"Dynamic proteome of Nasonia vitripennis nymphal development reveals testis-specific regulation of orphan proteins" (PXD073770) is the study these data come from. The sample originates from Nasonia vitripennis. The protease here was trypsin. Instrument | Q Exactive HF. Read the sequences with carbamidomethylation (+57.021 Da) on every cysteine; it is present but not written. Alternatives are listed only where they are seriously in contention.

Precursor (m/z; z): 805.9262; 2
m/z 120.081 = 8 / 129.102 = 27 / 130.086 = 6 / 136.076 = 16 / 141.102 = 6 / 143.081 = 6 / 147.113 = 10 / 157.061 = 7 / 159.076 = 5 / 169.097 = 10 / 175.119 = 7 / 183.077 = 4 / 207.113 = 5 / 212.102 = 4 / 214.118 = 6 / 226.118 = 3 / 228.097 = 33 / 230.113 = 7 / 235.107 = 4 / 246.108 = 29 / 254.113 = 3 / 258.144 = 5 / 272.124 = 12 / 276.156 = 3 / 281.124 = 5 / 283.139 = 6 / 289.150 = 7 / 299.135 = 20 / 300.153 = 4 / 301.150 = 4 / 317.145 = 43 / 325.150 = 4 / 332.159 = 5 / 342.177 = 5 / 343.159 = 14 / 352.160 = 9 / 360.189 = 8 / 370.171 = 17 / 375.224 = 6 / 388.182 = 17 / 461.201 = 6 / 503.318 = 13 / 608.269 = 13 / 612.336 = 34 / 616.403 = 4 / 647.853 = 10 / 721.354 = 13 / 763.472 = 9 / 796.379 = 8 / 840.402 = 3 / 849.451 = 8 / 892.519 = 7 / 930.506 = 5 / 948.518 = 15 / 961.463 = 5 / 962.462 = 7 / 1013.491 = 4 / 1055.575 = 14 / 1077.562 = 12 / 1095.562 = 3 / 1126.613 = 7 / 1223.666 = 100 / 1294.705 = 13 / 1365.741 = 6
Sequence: SSAAAPAYEFIKVEK
Estimated confidence: 99%
Other possibilities: none close
Calculated mass: 1609.8352 Da
Mass error: +1.7 ppm
Backbone bonds with an ion: 12 of 14
From protein: Probable enoyl-CoA hydratase, mitochondrial (A0A7M7PYG9)
Position in protein: 29-43
Precursor neutral mass: 1609.838 Da
Residues whose order the peaks leave open: S1-A3
Peaks accounted for: 120.081 immonium F; 129.102 y1-H2O; 130.086 y1-NH3; 136.076 immonium Y; 141.102 int(AP-CO); 143.081 int(AA); 147.113 y1; 157.061 b2-H2O; 159.076 int(SA); 169.097 int(AP); 207.113 int(AY-CO); 212.102 int(SAA-H2O); 214.118 int(AAA); 228.097 b3-H2O; 230.113 int(SAA); 235.107 int(AY); 246.108 b3; 258.144 y2-H2O; 276.156 y2; 289.150 a4; 299.135 b4-H2O; 301.150 int(SAAA); 317.145 b4; 332.159 int(PAY); 360.189 a5; 370.171 b5-H2O; 375.224 y3; 388.182 b5; 461.201 int(PAYE); 503.318 y4; 608.269 int(PAYEF); 612.336 y10^2+; 616.403 y5; 647.853 y11^2+; 721.354 int(PAYEFI); 763.472 y6; 892.519 y7; 1055.575 y8; 1126.613 y9; 1223.666 y10; 1294.705 y11; 1365.741 y12